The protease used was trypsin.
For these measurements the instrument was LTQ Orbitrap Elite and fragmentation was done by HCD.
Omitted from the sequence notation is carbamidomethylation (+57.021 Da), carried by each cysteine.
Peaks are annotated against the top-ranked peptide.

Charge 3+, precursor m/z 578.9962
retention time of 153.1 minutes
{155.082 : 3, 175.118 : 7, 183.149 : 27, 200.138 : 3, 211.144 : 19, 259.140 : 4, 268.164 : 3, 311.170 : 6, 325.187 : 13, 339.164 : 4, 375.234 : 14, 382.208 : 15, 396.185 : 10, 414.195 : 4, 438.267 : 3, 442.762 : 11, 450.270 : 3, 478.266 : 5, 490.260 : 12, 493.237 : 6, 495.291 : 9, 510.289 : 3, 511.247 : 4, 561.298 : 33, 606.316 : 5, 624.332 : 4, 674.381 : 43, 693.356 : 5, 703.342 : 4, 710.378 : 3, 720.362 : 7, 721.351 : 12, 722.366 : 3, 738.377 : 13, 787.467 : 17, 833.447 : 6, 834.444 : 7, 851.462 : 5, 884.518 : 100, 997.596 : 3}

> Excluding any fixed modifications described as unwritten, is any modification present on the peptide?
Negative.

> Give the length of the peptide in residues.
Residue count: 17.

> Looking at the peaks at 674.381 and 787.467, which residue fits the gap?
The spacing of 113.086 matches leucine or isoleucine (L/I), whose residue mass is 113.084.

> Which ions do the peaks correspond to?
y1 175.12
y3 375.23
y4 490.26
y5 561.30
y6 674.38
y7 787.47
y8 884.52
y8^2 442.76
y9 997.60
b5 414.20
b6 511.25
b7 624.33
b8 738.38
b9 851.46
y2-NH3 259.14
b4-H2O 339.16
b5-H2O 396.19
b6-H2O 493.24
b7-H2O 606.32
b8-H2O 720.36
b8-NH3 721.35
b9-H2O 833.45
a8 710.38
int GP 155.08
int PL-CO 183.15
int PL 211.14
int LGP 268.16
int PLN 325.19
int GPLN 382.21
int PLNI 438.27
int PLLAD 510.29

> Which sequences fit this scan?
EGGLGPLNIPLLADVTR, near certain

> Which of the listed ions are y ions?
y1, y3, y4, y5, y6, y7, y8 and y9.

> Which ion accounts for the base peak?
m/z 884.518 is labelled y8, which refers to the last 8 residues (PLLADVTR), charge 1+.